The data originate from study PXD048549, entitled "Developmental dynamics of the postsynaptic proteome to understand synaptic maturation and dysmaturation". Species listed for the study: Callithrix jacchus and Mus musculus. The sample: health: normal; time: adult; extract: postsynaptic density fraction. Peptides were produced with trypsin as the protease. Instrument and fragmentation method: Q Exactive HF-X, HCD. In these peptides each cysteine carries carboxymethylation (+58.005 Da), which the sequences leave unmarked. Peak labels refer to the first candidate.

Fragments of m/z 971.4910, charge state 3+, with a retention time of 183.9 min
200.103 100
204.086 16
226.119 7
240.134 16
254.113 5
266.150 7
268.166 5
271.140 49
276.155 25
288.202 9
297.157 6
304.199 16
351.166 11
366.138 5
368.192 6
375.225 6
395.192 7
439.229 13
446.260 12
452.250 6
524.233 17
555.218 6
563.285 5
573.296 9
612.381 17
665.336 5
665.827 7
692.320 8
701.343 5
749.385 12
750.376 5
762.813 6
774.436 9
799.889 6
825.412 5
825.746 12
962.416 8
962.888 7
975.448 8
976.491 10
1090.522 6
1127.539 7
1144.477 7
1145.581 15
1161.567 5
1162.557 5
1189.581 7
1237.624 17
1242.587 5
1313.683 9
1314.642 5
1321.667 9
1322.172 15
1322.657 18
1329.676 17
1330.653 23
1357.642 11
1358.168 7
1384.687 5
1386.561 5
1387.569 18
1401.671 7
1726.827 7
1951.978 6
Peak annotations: 276.155 y2+ +KE | 375.225 y3+ +V | 446.260 y4+ +A | 774.436 y7+ +QTV | 976.491 y9+ +SD | 1161.567 y11+ +AN | 665.336 y13++ +PA | 1237.624 y24++ | 1321.667 y26++ +PA | 200.103 b2+ +AQ | 271.140 b3+ +A | 368.192 b4+ +P | 439.229 b5+ +A | 254.113 b3-NH3+ | 351.166 b4-NH3+ | 240.134 int APA | 266.150 int PAP | 297.157 int QAP | 395.192 int PPAE | 452.250 int EPKP | 524.233 int PPAEE | 563.285 int PAPPAE | 1322.172 y26++ iso1
Leading candidate: AQAPAPPAEEPKPVEAPAANSDQTVAVKE, 90%
Modifications: none | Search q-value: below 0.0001 | Observed mass: 2911.451 Da